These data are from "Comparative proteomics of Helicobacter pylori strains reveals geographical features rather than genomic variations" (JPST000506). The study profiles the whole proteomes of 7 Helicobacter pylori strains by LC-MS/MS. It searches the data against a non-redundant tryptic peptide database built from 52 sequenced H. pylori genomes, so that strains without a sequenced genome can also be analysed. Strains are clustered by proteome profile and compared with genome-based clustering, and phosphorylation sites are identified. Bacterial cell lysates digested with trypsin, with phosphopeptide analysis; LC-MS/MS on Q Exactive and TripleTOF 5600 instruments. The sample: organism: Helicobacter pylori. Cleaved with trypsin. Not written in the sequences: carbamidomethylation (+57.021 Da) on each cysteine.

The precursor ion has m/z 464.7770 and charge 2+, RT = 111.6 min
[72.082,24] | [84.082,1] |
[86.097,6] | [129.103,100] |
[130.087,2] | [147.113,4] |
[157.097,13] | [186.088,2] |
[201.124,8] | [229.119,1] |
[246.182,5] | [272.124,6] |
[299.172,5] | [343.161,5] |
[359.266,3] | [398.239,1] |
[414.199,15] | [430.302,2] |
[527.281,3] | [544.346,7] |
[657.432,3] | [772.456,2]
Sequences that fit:
1. GVDINAIVK (confidence 99%)
PTMs: none | Chemical formula: C41H73N11O13 | Theoretical neutral mass: 927.5389 Da | Precursor mass error: +0.6 ppm | Share of listed intensity explained: 99% | Backbone bonds with an ion: 7 of 8 | Precursor neutral mass: 927.539 Da
Peaks accounted for:
| m/z | ion |
|---|---|
| 129.103 | a2 |
| 72.082 | V immonium |
| 414.199 | internal DINA |
| 157.097 | b2 |
| 201.124 | internal DI-CO |
| 544.346 | y5 |
| 272.124 | b3 |
| 86.097 | L/I immonium |
| 246.182 | y2 |
| 343.161 | internal DIN |
| 299.172 | internal INA |
| 147.113 | y1 |
| 657.432 | y6 |
| 359.266 | y3 |
| 772.456 | y7 |
| 130.087 | y1-NH3 |
| 430.302 | y4 |
| 186.088 | internal NA |
| 84.082 | K-NH3 immonium |
| 398.239 | internal NAIV |
| 229.119 | internal DI |